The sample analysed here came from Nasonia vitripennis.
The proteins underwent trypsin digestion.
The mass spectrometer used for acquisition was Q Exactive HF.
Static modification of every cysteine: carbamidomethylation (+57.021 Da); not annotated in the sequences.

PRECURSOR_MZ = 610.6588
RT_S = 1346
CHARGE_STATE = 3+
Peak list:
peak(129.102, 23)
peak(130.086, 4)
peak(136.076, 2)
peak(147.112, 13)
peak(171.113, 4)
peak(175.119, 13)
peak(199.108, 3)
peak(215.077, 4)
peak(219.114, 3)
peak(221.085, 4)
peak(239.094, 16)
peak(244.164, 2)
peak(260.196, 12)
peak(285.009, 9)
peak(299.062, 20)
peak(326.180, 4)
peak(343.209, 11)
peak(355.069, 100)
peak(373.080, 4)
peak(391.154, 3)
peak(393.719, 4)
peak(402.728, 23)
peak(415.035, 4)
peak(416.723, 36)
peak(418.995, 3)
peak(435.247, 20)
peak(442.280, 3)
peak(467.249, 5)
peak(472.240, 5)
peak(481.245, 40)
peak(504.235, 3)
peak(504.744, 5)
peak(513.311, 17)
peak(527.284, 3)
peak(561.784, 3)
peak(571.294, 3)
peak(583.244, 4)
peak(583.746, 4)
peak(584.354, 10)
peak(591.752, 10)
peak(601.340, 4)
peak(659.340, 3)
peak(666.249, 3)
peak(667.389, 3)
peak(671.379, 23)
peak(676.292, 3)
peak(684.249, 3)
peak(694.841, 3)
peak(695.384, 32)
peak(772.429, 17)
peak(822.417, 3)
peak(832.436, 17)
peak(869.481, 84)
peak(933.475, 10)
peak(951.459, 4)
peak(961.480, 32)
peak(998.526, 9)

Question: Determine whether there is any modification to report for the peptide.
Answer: No modifications to list.

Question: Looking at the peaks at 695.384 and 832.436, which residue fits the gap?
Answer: The two peaks differ by 137.052; this matches histidine (H), residue mass 137.059.

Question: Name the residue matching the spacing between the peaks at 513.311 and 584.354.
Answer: Gap 71.043: alanine (A), residue mass 71.037.

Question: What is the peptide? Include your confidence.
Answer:
1) EAVRAPAHEPTSAAVPAR (high, 99%)

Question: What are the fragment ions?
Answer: int. AV 171.113 | y1 175.119 | int. PT 199.108 | y3-NH3 326.180 | y3 343.209 | b8^2 416.723 | y9^2 435.247 | y4 442.280 | b9-H2O^2 472.240 | b9^2 481.245 | y5 513.311 | b5 527.284 | b11-H2O^2 571.294 | y6 584.354 | b13^2 659.340 | a7 667.389 | y7 671.379 | b14^2 694.841 | b7 695.384 | y8 772.429 | b8 832.436 | y9 869.481 | b9 961.480 | y10 998.526

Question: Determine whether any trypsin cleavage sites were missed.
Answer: Total missed: 1 (after R4).

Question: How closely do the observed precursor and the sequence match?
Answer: Compared with the calculated m/z (610.6587), the error amounts to +0.1 ppm.